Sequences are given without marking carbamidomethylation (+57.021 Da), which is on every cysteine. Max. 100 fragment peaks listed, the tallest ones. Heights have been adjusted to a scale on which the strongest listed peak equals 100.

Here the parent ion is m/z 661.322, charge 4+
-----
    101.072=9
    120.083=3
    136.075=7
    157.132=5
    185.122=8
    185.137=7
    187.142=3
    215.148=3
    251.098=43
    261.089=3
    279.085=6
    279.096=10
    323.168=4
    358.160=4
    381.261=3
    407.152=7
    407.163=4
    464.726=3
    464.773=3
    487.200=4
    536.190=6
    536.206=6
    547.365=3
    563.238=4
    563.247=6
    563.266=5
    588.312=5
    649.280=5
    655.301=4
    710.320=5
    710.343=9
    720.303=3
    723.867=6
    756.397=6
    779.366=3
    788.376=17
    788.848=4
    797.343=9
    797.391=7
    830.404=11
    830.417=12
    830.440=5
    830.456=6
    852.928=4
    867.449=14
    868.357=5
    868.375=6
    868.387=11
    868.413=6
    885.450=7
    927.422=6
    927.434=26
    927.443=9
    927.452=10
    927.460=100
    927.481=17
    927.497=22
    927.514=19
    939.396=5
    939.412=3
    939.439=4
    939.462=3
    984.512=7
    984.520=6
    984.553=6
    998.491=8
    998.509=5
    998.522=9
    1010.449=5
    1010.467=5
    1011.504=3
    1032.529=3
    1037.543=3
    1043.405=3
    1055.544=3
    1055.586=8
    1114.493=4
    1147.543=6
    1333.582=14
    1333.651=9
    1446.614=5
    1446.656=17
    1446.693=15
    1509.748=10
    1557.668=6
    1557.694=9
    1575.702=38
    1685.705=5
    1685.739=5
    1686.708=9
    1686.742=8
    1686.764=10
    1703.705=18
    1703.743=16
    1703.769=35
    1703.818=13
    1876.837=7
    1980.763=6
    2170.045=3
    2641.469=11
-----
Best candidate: PFIFRDYQELADHAAASFECVR, 55%
Precursor neutral mass: 2641.259 Da
Annotated peaks: 120.083 (imm(F)); 136.075 (imm(Y)); 407.152 (internal-DYQ); 563.266 (y4); 710.320 (y5); 779.366 (y6-H2O); 788.376 (y14(2+)); 797.343 (y6); 868.387 (y7); 939.439 (y8); 939.462 (b7); 1010.467 (y9); 1147.543 (y10); 1333.582 (y12); 1446.693 (y13); 1557.694 (y14-H2O); 1575.702 (y14); 1685.739 (y15-H2O); 1686.742 (y15-NH3); 1686.764 (b14-NH3); 1703.769 (y15); 1703.818 (b14)

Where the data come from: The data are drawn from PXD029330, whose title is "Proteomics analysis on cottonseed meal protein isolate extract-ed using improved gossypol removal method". The sample analysed here came from Gossypium hirsutum. Proteins were cut into peptides with trypsin. Instrument: TripleTOF 6600.